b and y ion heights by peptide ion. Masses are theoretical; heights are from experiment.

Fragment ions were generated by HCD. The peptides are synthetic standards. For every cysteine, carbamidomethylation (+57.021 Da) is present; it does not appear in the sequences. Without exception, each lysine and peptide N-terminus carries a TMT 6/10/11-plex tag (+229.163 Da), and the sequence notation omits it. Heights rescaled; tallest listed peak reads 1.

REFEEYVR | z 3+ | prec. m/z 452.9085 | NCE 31
1. 175.119(0.78) [y1]
2. 193.639(0.16) [b1(2+)]
3. 219.129(0.03) [y3(2+)]
4. 258.161(0.22) [b2(2+)]
5. 274.187(0.17) [y2]
6. 331.695(0.07) [b3(2+)]
7. 396.216(0.24) [b4(2+)]
8. 437.251(0.52) [y3]
9. 460.737(0.98) [b5(2+)]
10. 542.269(1.00) [b6(2+)]
11. 566.293(0.68) [y4]
12. 591.803(0.42) [b7(2+)]
13. 695.336(0.30) [y5]
14. 842.404(0.21) [y6]
15. 920.468(0.14) [b5]
16. 971.447(0.09) [y7]
17. 1083.531(0.16) [b6]

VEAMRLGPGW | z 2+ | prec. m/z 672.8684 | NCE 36
1. 205.097(0.16) [y1]
2. 262.119(0.21) [y2]
3. 329.239(0.48) [b1]
4. 359.171(0.72) [y3]
5. 408.734(0.40) [b5(2+)]
6. 416.193(0.36) [y4]
7. 458.281(0.54) [b2]
8. 465.276(0.05) [b6(2+)]
9. 493.786(0.17) [b7(2+)]
10. 529.318(0.49) [b3]
11. 542.313(0.06) [b8(2+)]
12. 570.823(0.21) [b9(2+)]
13. 660.359(0.43) [b4]
14. 685.378(0.11) [y6]
15. 816.419(0.20) [y7]
16. 887.456(0.69) [y8]
17. 986.565(0.07) [b7]
18. 1016.498(1.00) [y9]

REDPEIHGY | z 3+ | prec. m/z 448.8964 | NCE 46
1. 182.081(0.17) [y1]
2. 193.639(0.12) [b1(2+)]
3. 239.103(0.02) [y2]
4. 258.161(0.09) [b2(2+)]
5. 315.674(1.00) [b3(2+)]
6. 364.200(0.08) [b4(2+)]
7. 376.162(0.06) [y3]
8. 386.271(0.05) [b1]
9. 428.722(0.16) [b5(2+)]
10. 515.314(0.03) [b2]
11. 630.341(0.25) [b3]
12. 856.436(0.08) [b5]

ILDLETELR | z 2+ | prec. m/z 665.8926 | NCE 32
1. 175.119(0.41) [y1]
2. 288.203(1.00) [y2]
3. 343.254(0.44) [b1]
4. 417.246(0.02) [y3]
5. 456.338(0.19) [b2]
6. 518.293(0.31) [y4]
7. 571.365(0.95) [b3]
8. 647.336(0.05) [y5]
9. 684.449(0.16) [b4]
10. 760.420(0.70) [y6]
11. 813.492(0.40) [b5]
12. 875.447(0.18) [y7]
13. 914.540(0.18) [b6]
14. 988.531(0.46) [y8]
15. 1043.582(0.71) [b7]
16. 1156.666(0.16) [b8]

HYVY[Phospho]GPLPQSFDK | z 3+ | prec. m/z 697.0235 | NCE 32
1. 265.650(0.02) [b2(2+)]
2. 315.184(0.01) [b3(2+)]
3. 319.689(0.01) [y3(2+)]
4. 367.229(0.11) [b1]
5. 376.276(0.32) [y1]
6. 427.234(0.04) [y5(2+)]
7. 436.699(0.06) [b4(2+)]
8. 465.210(0.55) [b5(2+)]
9. 475.761(1.00) [y6(2+)]
10. 491.303(0.25) [y2]
11. 513.736(0.19) [b6(2+)]
12. 530.292(0.16) [b2]
13. 532.303(0.01) [y7(2+)]
14. 570.278(0.06) [b7(2+)]
15. 629.361(0.14) [b3]
16. 638.371(0.23) [y3]
17. 725.403(0.66) [y4]
18. 853.462(0.09) [y5]
19. 872.391(0.09) [b4]
20. 929.412(0.26) [b5]
21. 950.514(0.33) [y6]
22. 1026.465(0.02) [b6]
23. 1139.549(0.49) [b7]

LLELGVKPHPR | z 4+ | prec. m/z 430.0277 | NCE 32
1. 175.119(0.04) [y1]
2. 205.119(0.03) [y3(2+)]
3. 253.645(0.10) [y4(2+)]
4. 272.172(0.18) [y2]
5. 288.519(0.02) [y5(3+)]
6. 340.549(0.02) [y7(3+)]
7. 343.254(0.33) [b1]
8. 409.231(0.06) [y3]
9. 432.274(0.31) [y5(2+)]
10. 456.338(0.45) [b2]
11. 481.809(0.15) [y6(2+)]
12. 506.283(0.45) [y4]
13. 510.319(1.00) [y7(2+)]
14. 566.861(0.31) [y8(2+)]
15. 585.381(0.78) [b3]
16. 606.410(0.13) [b7(2+)]
17. 631.383(0.07) [y9(2+)]
18. 687.925(0.01) [y10(2+)]
19. 698.465(0.05) [b4]
20. 755.486(0.19) [b5]

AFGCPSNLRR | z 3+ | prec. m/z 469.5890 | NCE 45
1. 175.119(1.00) [y1]
2. 222.656(0.02) [y3(2+)]
3. 279.677(0.02) [y4(2+)]
4. 301.207(0.96) [b1]
5. 323.193(0.01) [y5(2+)]
6. 331.220(0.02) [y2]
7. 371.720(0.09) [y6(2+)]
8. 444.304(0.02) [y3]
9. 448.276(0.81) [b2]
10. 451.735(0.02) [y7(2+)]
11. 480.246(0.03) [y8(2+)]
12. 505.297(0.81) [b3]
13. 553.780(0.05) [y9(2+)]
14. 558.347(0.02) [y4]
15. 645.379(0.03) [y5]
16. 665.328(0.21) [b4]
17. 742.432(0.07) [y6]
18. 849.413(0.01) [b6]
19. 902.463(0.01) [y7]
20. 959.484(0.02) [y8]
21. 963.456(0.01) [b7]